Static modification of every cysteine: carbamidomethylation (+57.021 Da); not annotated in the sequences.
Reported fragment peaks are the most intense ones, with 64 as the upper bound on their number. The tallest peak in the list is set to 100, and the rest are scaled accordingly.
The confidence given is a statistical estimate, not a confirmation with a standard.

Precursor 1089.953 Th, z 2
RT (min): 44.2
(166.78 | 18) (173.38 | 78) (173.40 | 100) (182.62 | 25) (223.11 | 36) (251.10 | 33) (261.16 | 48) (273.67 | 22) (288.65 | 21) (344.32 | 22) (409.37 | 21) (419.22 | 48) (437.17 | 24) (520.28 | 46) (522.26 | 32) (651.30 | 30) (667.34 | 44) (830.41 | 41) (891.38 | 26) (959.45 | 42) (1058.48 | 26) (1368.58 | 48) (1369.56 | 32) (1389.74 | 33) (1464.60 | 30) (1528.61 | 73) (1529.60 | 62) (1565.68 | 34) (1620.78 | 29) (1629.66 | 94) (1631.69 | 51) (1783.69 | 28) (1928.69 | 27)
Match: SYEGLTCDFM(ox)EYFTSAGGK
Probability: 99%
Lower-ranked matches: n/a
Mods: oxidation on M10; Formula: C95H135N21O34S2; Theoretical neutral mass: 2177.8922 Da; Explained intensity: 50%; Observed mass: 2177.891 Da; Stretches of unproven order: S1-Y2, E3-G4, D8-M10, S15-A16, G17-K19
Fragment assignments:
(166.78 | 18)(unassigned) (173.38 | 78)(unassigned) (173.40 | 100)(unassigned) (182.62 | 25)(unassigned) (223.11 | 36)(a2) (251.10 | 33)(b2) (261.16 | 48)(y3) (273.67 | 22)(unassigned) (288.65 | 21)(unassigned) (344.32 | 22)(unassigned) (409.37 | 21)(unassigned) (419.22 | 48)(y5) (437.17 | 24)(b4) (520.28 | 46)(y6) (522.26 | 32)(unassigned) (651.30 | 30)(b6) (667.34 | 44)(y7) (830.41 | 41)(y8) (891.38 | 26)(y16-H2O++) (959.45 | 42)(y9) (1058.48 | 26)(unassigned) (1368.58 | 48)(y12) (1369.56 | 32)(unassigned) (1389.74 | 33)(unassigned) (1464.60 | 30)(y13-CH4SO) (1528.61 | 73)(y13) (1529.60 | 62)(unassigned) (1565.68 | 34)(unassigned) (1620.78 | 29)(unassigned) (1629.66 | 94)(y14) (1631.69 | 51)(unassigned) (1783.69 | 28)(unassigned) (1928.69 | 27)(unassigned)

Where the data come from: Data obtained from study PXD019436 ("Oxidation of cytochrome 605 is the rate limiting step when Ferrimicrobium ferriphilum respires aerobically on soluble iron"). Organism(s): Ferrimicrobium acidiphilum DSM 19497. Cells lysed in 1% SDS with sonication, reduced with TCEP, alkylated with iodoacetamide, chloroform-methanol precipitated, trypsin digested, SepPak cleaned, basic reverse phase fractionated into 12 fractions; nano C18 LC on Orbitrap Fusion, DDA HCD. Conditions of this sample: run type: fraction series; strain: DSM 19497; material: cells; fraction: basic reverse phase fraction 02. The peptides result from digestion with trypsin. For these measurements the instrument was Orbitrap Fusion and fragmentation was done by HCD.